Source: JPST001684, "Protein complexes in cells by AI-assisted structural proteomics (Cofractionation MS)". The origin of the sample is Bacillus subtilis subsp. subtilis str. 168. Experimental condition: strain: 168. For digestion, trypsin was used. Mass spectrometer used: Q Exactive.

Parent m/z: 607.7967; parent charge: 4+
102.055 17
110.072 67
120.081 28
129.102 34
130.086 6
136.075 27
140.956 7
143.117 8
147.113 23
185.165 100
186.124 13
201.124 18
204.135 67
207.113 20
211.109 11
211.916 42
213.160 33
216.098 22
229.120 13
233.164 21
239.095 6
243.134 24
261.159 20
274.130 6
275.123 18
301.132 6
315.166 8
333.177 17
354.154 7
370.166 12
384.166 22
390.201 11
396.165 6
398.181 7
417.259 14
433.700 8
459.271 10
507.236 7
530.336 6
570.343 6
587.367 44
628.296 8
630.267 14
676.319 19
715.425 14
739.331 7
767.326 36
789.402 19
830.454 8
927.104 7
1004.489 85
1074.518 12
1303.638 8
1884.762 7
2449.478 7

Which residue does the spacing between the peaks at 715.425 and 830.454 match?
For a gap of 115.029, the match is aspartate (D), with residue mass 115.027.

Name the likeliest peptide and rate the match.
AYHSGNHVFIEVEDDGAGLNRK
Confidence: confident, 99%

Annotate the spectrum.
imm E	102.06
imm H	110.07
imm F	120.08
y1-H2O	129.10
y1-NH3	130.09
imm Y	136.08
y1	147.11
a2	207.11
b3-H2O	354.15
b7++	384.17
int HSGN	396.17
y3	417.26
b8++	433.70
b9++	507.24
y5-NH3	570.34
y5	587.37
b11++	628.30
b6	630.27
y7	715.43
a7	739.33
b7	767.33
y8	830.45
y10	1074.52

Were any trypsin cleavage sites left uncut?
1, after R21.

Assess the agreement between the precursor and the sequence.
Error in ppm: +0.4 (calculated m/z 607.7965).